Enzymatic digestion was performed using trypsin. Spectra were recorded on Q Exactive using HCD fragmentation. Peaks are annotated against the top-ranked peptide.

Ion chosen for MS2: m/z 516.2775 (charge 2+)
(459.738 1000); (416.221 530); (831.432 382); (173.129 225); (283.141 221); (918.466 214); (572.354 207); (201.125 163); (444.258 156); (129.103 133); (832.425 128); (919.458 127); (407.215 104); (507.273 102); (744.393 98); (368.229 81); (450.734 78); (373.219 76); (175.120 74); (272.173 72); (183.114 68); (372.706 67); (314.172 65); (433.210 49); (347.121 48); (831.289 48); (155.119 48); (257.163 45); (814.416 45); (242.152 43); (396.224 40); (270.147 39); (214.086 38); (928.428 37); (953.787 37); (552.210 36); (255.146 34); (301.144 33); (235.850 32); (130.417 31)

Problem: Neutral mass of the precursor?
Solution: Taking the proton mass 1.00728 off the m/z and then multiplying by 2 gives 1030.540 Da.

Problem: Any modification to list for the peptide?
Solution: No.

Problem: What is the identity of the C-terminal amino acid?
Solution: R, arginine.

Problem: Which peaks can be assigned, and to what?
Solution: 175.120 -> y1; 272.173 -> y2; 373.219 -> y3; 444.258 -> y4; 572.354 -> y5; 744.393 -> y7; 372.706 -> y7++; 831.432 -> y8; 416.221 -> y8++; 918.466 -> y9; 459.738 -> y9++; 201.125 -> b2; 255.146 -> y2-NH3; 814.416 -> y8-NH3; 407.215 -> y8-H2O++; 450.734 -> y9-H2O++; 183.114 -> b2-H2O; 270.147 -> b3-H2O; 173.129 -> a2; 507.273 -> precursor-H2O++; 347.121 -> internal SSGD

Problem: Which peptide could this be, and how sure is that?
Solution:
* ISSGDKATPR (99%)